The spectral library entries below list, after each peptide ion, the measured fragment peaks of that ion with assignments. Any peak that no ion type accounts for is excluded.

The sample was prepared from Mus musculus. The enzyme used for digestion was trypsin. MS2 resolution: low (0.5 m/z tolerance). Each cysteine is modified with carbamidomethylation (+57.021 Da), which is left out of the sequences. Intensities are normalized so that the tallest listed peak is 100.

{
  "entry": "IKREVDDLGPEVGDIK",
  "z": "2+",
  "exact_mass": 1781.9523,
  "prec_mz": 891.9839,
  "ions": {"147.05": [60, "y1"], "260.12": [74, "y2"], "432.25": [53, "y4"], "531.35": [39, "y5"], "741.37": [55, "b6"], "814.56": [68, "y8"], "856.29": [77, "b7"], "1026.58": [54, "b9"], "1523.79": [100, "b14"], "1524.74": [68, "b14 iso1"]}
}
Estimated confidence: firm

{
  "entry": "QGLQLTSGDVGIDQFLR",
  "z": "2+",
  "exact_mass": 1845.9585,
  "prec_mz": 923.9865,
  "ions": {"168.11": [23, "b2-18"], "175.12": [29, "y1"], "186.17": [27, "b2"], "282.13": [39, "b3-17"], "299.25": [67, "b3"], "409.29": [32, "b4-18"], "410.30": [48, "b4-17"], "411.23": [18, "b4-17 iso1"], "427.17": [18, "b4"], "523.35": [20, "b5-17"], "563.36": [82, "y4"], "678.32": [20, "y5"], "848.51": [51, "y7"], "849.51": [27, "y7 iso1"], "915.18": [27, "prec-18^2"], "947.59": [84, "y8"], "948.52": [34, "y8 iso1"], "1119.68": [53, "y10"], "1120.68": [25, "y10 iso1"], "1206.63": [73, "y11"], "1207.65": [45, "y11 iso1"], "1307.70": [100, "y12"], "1308.68": [74, "y12 iso1"], "1420.78": [43, "y13"], "1421.80": [39, "y13 iso1"]}
}
Estimated confidence: firm

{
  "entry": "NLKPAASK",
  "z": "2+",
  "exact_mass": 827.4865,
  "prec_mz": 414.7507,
  "ions": {"129.15": [100, "y1-18"], "147.19": [16, "y1"], "200.22": [58, "a2"], "216.23": [8, "y2-18"], "228.10": [5, "b2"], "234.18": [17, "y2"], "305.21": [17, "y3"], "376.27": [14, "y4"], "455.32": [14, "y5-18"], "473.33": [75, "y5"], "474.30": [17, "y5 iso1"], "583.41": [7, "y6-18"], "601.45": [28, "y6"], "602.43": [7, "y6 iso1"]}
}
Estimated confidence: firm

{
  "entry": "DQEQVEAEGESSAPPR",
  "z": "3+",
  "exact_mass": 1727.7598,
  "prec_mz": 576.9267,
  "ions": {"175.15": [86, "y1"], "244.13": [88, "b2"], "369.23": [100, "y3"], "440.28": [61, "y4"], "527.32": [68, "y5"], "558.59": [90, "b10^2"], "565.31": [51, "y11^2"], "614.31": [81, "y6"]}
}
Estimated confidence: firm